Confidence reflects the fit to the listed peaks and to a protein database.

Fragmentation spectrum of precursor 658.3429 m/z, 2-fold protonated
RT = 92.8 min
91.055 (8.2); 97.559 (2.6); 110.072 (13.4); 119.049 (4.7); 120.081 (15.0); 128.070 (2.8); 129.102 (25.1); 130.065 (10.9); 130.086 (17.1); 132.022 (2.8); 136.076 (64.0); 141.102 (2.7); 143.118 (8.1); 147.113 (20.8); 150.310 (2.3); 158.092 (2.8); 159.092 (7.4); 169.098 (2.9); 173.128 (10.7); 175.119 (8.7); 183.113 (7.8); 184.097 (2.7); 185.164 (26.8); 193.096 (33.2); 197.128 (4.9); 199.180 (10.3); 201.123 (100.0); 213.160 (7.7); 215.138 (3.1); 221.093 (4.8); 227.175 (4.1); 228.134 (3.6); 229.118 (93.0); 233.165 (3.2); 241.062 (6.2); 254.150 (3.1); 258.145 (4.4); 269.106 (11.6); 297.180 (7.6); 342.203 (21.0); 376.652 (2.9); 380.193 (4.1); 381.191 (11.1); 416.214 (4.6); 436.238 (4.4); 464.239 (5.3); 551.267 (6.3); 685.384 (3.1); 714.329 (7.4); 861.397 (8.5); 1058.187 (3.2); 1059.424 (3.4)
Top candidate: DLLLFYSSTEK
Confidence: 99%
Chemical formula: C61H94N12O20
Calculated mass: 1314.6707 Da
Mass error: +0.4 ppm
Share of listed intensity explained: 61%
Cleavages seen: 7 of 10
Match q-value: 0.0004
Source protein: Chaperone protein HtpG (htpG, A0A0B6ABB7)
Location: 404-414
Taxon: Priestia megaterium
Measured neutral mass: 1314.671 Da
Order taken from the database: D1-L2, S8-E10
What each peak is: 120.081 [imm(F)], 129.102 [y_1-H2O], 130.086 [y_1-NH3], 136.076 [imm(Y)], 147.113 [y_1], 199.180 [int(LL-CO)], 201.123 [a_2], 227.175 [int(LL)], 229.118 [b_2], 258.145 [y_2-H2O], 342.203 [b_3], 464.239 [y_4], 551.267 [y_5], 714.329 [y_6], 861.397 [y_7]

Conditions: The biological source of the sample is Priestia megaterium NBRC 15308 = ATCC 14581. Recorded for this sample: strain: NBRC 15308 (ATCC 14581). Digestion was done with trypsin. The measurements were made on Q Exactive.